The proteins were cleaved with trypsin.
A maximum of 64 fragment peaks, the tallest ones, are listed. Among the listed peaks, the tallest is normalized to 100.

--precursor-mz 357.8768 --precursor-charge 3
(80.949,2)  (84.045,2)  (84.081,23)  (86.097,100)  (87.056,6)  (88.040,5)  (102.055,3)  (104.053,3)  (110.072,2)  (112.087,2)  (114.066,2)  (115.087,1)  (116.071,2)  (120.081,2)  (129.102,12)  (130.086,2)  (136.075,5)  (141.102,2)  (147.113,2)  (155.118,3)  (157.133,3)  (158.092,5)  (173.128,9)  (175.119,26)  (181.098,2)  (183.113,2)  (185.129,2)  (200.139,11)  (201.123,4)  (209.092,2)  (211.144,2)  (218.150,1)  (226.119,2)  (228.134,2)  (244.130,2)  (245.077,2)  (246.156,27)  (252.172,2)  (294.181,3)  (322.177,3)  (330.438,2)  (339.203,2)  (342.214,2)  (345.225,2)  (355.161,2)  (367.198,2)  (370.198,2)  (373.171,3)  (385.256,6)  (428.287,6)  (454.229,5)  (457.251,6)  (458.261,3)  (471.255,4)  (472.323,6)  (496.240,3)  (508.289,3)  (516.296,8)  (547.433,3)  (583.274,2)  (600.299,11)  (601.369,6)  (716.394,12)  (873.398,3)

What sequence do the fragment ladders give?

Neutral precursor mass: 1070.609 Da, from m/z 357.8768 at charge 3+.

y-ion series, C-terminus onward, starting at 19.018 (water plus a proton):
y1 175.119: +156.101 = R
y2 246.156: +71.037 = A
y4 472.323: +226.167 = tentatively L/I + L/I
y5 601.369: +129.046 = E
y6 716.394: +115.025 = D
The last y ion falls 355.22 short of MH+, which corresponds to an open gap

The b series is read from the N-terminus and starts from a proton (1.007):
b2 228.134: +227.127 = a gap that could be A + R, or L/I + N, or Q + V
b4 471.255: +243.121 = a gap that could be D + K, or R + S
b5 600.299: +129.044 = E

The complement of y 716.394 lies 128.10 from b 228.134: K

The steps fix [227.127]KDE[226.167]AR, where a mass stands for residues that they leave open.

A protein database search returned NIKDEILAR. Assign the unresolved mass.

NI weighs 227.127, for the gap of 227.127.
IL weighs 226.168, for the gap of 226.167.
Whole peptide: calculated 1070.608 Da, measured 1070.609.

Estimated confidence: very strong, 99%
What each peak is:
* 84.045 = immonium E-H2O
* 84.081 = immonium K-NH3
* 86.097 = immonium L/I
* 87.056 = a_1
* 88.040 = immonium D
* 102.055 = immonium E
* 112.087 = immonium R-NH3
* 157.133 = int(LA-CO)
* 158.092 = y_1-NH3
* 175.119 = y_1
* 185.129 = int(LA)
* 200.139 = a_2
* 228.134 = b_2
* 244.130 = int(KD)
* 245.077 = int(DE)
* 246.156 = y_2
* 339.203 = b_3-NH3
* 342.214 = y_3-NH3
* 355.161 = int(KDE-H2O)
* 373.171 = int(KDE)
* 454.229 = b_4-NH3
* 471.255 = b_4
* 472.323 = y_4
* 583.274 = b_5-NH3
* 600.299 = b_5
* 601.369 = y_5
* 716.394 = y_6